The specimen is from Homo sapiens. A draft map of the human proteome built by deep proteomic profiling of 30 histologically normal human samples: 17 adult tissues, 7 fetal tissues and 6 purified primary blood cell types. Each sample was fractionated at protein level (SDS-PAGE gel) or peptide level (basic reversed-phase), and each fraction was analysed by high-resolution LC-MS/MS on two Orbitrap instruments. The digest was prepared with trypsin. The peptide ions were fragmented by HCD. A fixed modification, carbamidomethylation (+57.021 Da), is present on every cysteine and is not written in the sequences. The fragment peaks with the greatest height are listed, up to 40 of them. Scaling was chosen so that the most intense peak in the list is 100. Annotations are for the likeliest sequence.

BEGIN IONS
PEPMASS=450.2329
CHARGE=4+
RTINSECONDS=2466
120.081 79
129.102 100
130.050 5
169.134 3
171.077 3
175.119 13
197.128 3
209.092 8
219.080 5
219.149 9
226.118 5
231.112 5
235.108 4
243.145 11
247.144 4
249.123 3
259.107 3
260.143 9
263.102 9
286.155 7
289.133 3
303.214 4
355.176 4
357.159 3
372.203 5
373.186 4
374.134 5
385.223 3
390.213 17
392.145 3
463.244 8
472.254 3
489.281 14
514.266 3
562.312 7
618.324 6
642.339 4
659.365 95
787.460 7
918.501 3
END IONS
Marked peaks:
ion	m/z
y1	175.119
y2	303.214
y3	463.244
y4	562.312
y5	659.365
y6	787.460
y7	918.501
b2	243.145
b3	390.213
b4	489.281
b5	618.324
y5-NH3	642.339
b2-NH3	226.118
b3-H2O	372.203
b3-NH3	373.186
b4-NH3	472.254
int. PV-CO	169.134
int. PV	197.128
int. FV-CO	219.149
int. FD-CO	235.108
int. FV	247.144
int. MK	260.143
int. FD	263.102
int. CK	289.133
int. PVC	357.159
int. EFD-H2O	374.134
int. EFD	392.145
immonium F	120.081
Peptide: NKFVEFDMKPVCKR, near certain, 99%
Elemental formula: C80H128N22O21S2 | Explained intensity: 70% | Backbone bonds with an ion: 11 of 13 | Order taken from the database: N1-K2, F6-D7